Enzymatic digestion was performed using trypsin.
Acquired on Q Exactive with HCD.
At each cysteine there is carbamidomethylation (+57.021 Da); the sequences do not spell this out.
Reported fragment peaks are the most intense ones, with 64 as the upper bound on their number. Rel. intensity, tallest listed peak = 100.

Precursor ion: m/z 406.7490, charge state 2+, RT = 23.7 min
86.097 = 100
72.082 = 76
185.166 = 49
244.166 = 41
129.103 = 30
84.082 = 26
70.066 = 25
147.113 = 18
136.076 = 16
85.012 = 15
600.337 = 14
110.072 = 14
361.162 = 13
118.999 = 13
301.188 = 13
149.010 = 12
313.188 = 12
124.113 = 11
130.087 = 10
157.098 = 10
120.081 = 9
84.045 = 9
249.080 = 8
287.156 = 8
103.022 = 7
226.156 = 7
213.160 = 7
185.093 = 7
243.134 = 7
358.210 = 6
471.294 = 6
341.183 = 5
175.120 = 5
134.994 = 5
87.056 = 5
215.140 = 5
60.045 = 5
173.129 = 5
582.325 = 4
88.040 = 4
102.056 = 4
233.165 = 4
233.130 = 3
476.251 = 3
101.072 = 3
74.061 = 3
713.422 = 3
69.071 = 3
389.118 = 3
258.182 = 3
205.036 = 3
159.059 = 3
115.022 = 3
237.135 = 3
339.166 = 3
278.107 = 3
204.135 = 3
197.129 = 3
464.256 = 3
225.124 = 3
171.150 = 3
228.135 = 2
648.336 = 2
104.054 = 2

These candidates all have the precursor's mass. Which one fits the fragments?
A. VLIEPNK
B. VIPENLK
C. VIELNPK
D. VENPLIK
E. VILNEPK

C (VIELNPK). Count the b and y ions that match: 5 for A, 4 for B, 7 for C, 2 for D and 5 for E.

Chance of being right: 0.99
Peak identities: 70.066: imm. P, 72.082: imm. V, 84.045: imm. E-H2O, 84.082: imm. K-NH3, 86.097: imm. L/I, 87.056: imm. N, 102.056: imm. E, 129.103: y1-H2O, 130.087: y1-NH3, 147.113: y1, 185.166: a2, 213.160: b2, 215.140: int(IE-CO), 225.124: int(IE-H2O), 226.156: y2-H2O, 228.135: int(LN), 243.134: int(IE), 244.166: y2, 341.183: y3-NH3, 358.210: y3, 471.294: y4, 582.325: y5-H2O, 600.337: y5, 713.422: y6